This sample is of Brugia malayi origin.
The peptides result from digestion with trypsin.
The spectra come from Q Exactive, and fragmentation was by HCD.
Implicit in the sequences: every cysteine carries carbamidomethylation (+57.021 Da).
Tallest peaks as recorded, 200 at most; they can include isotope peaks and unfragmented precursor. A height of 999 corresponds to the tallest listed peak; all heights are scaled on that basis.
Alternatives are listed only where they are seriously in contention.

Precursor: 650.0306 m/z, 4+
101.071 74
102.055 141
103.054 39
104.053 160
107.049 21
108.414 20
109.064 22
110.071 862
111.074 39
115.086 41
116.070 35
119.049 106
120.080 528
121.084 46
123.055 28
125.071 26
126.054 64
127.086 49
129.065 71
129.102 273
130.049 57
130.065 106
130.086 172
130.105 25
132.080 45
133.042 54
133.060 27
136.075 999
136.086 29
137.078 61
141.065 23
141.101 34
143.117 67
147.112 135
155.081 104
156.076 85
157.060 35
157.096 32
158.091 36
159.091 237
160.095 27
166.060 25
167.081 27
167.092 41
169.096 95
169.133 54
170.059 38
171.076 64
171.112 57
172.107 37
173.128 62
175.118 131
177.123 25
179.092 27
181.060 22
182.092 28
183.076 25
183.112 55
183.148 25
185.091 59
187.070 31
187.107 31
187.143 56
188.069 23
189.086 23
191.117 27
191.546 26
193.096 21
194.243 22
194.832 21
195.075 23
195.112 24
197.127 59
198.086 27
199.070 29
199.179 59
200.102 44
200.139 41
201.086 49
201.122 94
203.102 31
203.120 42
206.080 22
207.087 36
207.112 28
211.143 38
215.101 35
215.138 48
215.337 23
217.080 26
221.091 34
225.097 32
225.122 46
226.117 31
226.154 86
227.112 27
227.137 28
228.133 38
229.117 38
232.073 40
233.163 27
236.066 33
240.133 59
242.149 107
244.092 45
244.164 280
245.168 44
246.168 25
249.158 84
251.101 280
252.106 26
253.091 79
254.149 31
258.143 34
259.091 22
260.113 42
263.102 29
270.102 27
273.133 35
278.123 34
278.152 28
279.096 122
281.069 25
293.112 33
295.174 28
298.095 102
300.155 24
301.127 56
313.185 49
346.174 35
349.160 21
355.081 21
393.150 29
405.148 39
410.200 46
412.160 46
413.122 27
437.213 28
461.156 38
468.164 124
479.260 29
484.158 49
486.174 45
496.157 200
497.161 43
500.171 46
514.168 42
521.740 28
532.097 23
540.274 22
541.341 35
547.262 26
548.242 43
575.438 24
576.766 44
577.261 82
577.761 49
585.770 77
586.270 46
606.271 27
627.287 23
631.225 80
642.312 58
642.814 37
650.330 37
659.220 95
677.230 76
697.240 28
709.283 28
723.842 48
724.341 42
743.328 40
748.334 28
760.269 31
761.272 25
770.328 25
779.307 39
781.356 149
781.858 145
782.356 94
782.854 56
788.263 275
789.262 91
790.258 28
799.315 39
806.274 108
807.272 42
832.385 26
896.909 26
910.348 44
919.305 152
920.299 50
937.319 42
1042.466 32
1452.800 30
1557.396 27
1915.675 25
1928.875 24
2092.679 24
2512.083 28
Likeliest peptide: ESCHYEMVDYIQALDHCAMPK
Assignment confidence: 0.99
Modified residues: only the fixed ones; Formula: C110H165N29O36S4; Monoisotopic mass: 2596.0855 Da; Error: +3.0 ppm; Intensity explained: 56%; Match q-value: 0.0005; From protein: Cytochrome b-c1 complex subunit 6 (Bm6047, A0A0H5SHJ5); Location: 57-77; Taxon: Brugia malayi
Peaks accounted for:
- y1, 147.112
- y2, 244.164
- y5, 606.271
- y6, 743.328
- y9, 1042.466
- y9^2, 521.740
- y10^2, 585.770
- y11^2, 642.312
- y12^2, 723.842
- y13^2, 781.356
- b2, 217.080
- b4, 514.168
- b5, 677.230
- b6, 806.274
- b7, 937.319
- y1-H2O, 129.102
- y1-NH3, 130.086
- y2-H2O, 226.154
- y2-NH3, 227.137
- y10-H2O^2, 576.766
- y10-NH3^2, 577.261
- b2-H2O, 199.070
- b4-H2O, 496.157
- b5-H2O, 659.220
- b6-H2O, 788.263
- b7-H2O, 919.305
- a1, 102.055
- a2, 189.086
- a4, 486.174
- internal QA-CO, 172.107
- internal VD-CO, 187.107
- internal QA, 200.102
- internal LD-CO, 201.122
- internal VD, 215.101
- internal DH-CO, 225.097
- internal LD, 229.117
- internal CA, 232.073
- internal IQ, 242.149
- internal DY-CO, 251.101
- internal DH, 253.091
- internal CH-CO, 270.102
- internal HY-CO, 273.133
- internal DY, 279.096
- internal YE, 293.112
- internal CH, 298.095
- internal ALD, 300.155
- internal HY, 301.127
- internal IQA, 313.185
- internal DHC, 413.122
- internal ALDH, 437.213
- internal CHY, 461.156
- internal DHCA, 484.158
- internal HCAM, 500.171
- imm Q, 101.071
- imm M, 104.053
- imm H, 110.071
- imm C(cam), 133.042
- imm Y, 136.075
- imm H 13C, 111.074
- imm Y 13C, 137.078
- y2 13C, 245.168
- internal DY-CO 13C, 252.106
- b4-H2O 13C, 497.161
- y10-NH3^2 13C, 577.761
- y10^2 13C, 586.270
- y11^2 13C, 642.814
- y12^2 13C, 724.341
- y13^2 13C, 781.858
- y13^2 13C2, 782.356
- y13^2 13C3, 782.854
- b6-H2O 13C, 789.262
- b6-H2O 13C2, 790.258
- b6 13C, 807.272